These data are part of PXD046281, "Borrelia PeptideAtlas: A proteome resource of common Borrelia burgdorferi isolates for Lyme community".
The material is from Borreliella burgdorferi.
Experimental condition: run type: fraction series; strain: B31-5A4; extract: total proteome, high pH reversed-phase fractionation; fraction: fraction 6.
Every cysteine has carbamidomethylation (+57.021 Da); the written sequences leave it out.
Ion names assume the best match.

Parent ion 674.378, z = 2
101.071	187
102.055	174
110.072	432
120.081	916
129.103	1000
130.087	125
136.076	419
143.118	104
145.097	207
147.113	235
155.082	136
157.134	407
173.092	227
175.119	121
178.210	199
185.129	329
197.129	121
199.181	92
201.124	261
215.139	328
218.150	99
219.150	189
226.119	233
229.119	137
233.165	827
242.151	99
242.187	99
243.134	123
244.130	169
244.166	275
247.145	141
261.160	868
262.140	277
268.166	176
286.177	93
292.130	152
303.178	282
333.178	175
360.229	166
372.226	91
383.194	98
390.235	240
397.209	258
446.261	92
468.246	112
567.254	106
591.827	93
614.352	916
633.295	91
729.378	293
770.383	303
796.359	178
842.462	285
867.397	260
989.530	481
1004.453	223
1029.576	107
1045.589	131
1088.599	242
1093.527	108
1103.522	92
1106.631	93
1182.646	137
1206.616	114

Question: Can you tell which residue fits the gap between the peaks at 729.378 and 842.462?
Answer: A difference of 113.084 is observed; it matches leucine or isoleucine (L/I), residue mass 113.084.

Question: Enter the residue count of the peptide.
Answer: 11 residues in total.

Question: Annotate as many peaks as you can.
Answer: y1 +K = 147.113, b3 +KKD = 372.226, b5 +IE = 614.352, b6 +D = 729.378, b7 +I = 842.462, y1-H2O = 129.103, y1-NH3 = 130.087, y2-H2O = 242.187, imm(E) = 102.055

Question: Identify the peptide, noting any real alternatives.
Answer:
1. KKDIEDIM(+15.99)VLK	0.99

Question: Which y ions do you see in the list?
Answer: y1.

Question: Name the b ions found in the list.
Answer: b3, b5, b6 and b7.